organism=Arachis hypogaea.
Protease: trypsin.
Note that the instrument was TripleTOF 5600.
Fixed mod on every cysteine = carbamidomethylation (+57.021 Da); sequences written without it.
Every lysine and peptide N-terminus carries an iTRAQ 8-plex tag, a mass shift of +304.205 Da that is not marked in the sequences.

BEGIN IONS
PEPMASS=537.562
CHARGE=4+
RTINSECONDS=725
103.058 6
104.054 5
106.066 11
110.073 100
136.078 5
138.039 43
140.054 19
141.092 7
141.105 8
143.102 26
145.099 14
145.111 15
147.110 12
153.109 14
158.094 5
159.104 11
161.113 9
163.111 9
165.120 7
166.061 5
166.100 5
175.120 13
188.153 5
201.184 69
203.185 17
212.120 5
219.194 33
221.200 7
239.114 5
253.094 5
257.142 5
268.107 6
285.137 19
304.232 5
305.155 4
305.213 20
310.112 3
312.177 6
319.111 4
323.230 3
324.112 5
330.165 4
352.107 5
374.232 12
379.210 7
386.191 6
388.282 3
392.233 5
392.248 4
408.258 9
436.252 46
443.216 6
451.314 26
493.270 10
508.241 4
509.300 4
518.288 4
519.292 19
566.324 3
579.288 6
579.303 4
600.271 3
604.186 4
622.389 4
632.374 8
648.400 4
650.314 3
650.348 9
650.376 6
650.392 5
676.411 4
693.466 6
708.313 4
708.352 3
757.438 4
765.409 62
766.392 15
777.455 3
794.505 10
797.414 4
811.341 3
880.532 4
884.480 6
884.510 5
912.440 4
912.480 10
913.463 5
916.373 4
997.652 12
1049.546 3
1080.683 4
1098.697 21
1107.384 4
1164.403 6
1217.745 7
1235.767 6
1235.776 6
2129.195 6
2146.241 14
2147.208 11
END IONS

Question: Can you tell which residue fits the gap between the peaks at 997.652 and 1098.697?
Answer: The difference is 101.045, which corresponds to threonine (T), residue mass 101.048.

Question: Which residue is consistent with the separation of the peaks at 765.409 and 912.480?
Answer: Spacing 147.071 -> phenylalanine (F), residue mass 147.068.

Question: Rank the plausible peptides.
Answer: MTLDFHTNKK
Estimated probability: 99%
Close rivals: -

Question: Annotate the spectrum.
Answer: imm(M) 104.054, imm(H) 110.073, intact tag 305.213, TLD internal 330.165, a_1 408.258, b_1 436.252, y_1 451.314, a_2 509.300, b_2-18 519.292, b_9^3 566.324, a_3 622.389, b_3-18 632.374, TNK internal 648.400, b_3 650.392, b_4 765.409, a_5 884.480, b_5 912.480, y_3 997.652, b_6 1049.546, y_4-18 1080.683, y_4 1098.697, y_5-18 1217.745, y_5 1235.767

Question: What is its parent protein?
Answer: Uncharacterized protein (Ahy_A07g036144, A0A445CFD3), residues 273 to 282; number of other genes with the same peptide: 4.

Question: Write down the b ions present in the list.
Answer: b1, b3, b4, b5, b6 and b9.

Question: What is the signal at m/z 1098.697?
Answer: The peak at m/z 1098.697 comes from y_4, that is, the last 4 residues (TNKK), charge 1+.

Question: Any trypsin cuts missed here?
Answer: The number of missed sites is 1: after K9.